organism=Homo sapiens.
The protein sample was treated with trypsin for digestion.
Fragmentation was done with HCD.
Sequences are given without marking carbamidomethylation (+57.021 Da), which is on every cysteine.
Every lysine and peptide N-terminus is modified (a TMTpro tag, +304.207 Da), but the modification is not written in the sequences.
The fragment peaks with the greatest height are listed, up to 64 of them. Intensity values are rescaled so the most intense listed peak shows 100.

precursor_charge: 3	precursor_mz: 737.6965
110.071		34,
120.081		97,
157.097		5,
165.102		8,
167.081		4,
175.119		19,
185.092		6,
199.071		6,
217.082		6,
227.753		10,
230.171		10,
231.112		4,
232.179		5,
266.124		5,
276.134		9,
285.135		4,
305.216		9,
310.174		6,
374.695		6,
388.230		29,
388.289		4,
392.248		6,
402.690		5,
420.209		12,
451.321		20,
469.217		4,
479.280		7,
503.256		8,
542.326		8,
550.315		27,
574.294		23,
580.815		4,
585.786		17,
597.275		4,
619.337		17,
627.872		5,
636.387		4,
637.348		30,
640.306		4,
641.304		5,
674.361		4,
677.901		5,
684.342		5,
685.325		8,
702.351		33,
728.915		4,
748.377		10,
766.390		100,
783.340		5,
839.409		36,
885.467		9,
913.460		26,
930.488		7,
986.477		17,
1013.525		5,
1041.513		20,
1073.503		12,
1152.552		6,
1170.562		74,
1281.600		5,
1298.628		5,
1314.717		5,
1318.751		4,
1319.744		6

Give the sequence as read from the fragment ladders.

Taking the precursor at m/z 737.6965 with its charge of 3+, we get a neutral mass of 2210.068 Da.

From the C-terminus, the y series, with water plus one proton (19.018) as its origin:
y1 175.119: +156.101 = R
y3 388.230: +213.111 = possibly G + R, or N + V (order not shown)
y4 503.256: +115.026 = D
y5 574.294: +71.038 = A
y6 702.351: +128.057 = Q
y7 839.409: +137.058 = H
y8 986.477: +147.068 = F
y9 1073.503: +87.026 = S
y10 1170.562: +97.059 = P
y11 1298.628: +128.066 = Q
From the final y ion to the full peptide (MH+): 912.45 = a gap of unknown composition

b ladder, starting at 1.007 for a proton, read from the N-terminus:
b1 392.248: +391.241 = S with the terminal +304.21
b2 479.280: +87.032 = S
b3 550.315: +71.035 = A
b4 637.348: +87.033 = S
b5 766.390: +129.042 = E
b6 913.460: +147.070 = F
b7 1041.513: +128.053 = Q

Putting the steps together: SSASEFQPSFHQAD(213.111 Da)R. This is not a full sequence.

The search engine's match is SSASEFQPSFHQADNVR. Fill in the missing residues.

The gap of 213.111 is NV, calculated 213.111.
Calculated mass 2210.068 Da; observed 2210.068 Da.

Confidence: confident
Assigned peaks: 110.071 imm. H, 120.081 imm. F, 157.097 int(PS-CO), 167.081 int(PS-H2O), 175.119 y1, 185.092 int(PS), 199.071 int(SE-H2O), 217.082 int(SE), 266.124 int(HQ), 276.134 int(FQ), 285.135 int(FH), 305.216 tag ion, 388.230 y3, 392.248 b1, 420.209 y7(2+), 469.217 int(PSFH), 479.280 b2, 503.256 y4, 550.315 b3, 574.294 y5, 585.786 y10(2+), 597.275 int(PSFHQ), 619.337 b4-H2O, 637.348 b4, 641.304 y11-NH3(2+), 684.342 y6-H2O, 685.325 y6-NH3, 702.351 y6, 748.377 b5-H2O, 766.390 b5, 839.409 y7, 885.467 a6, 913.460 b6, 986.477 y8, 1013.525 a7, 1041.513 b7, 1073.503 y9, 1152.552 y10-H2O, 1170.562 y10, 1281.600 y11-NH3, 1298.628 y11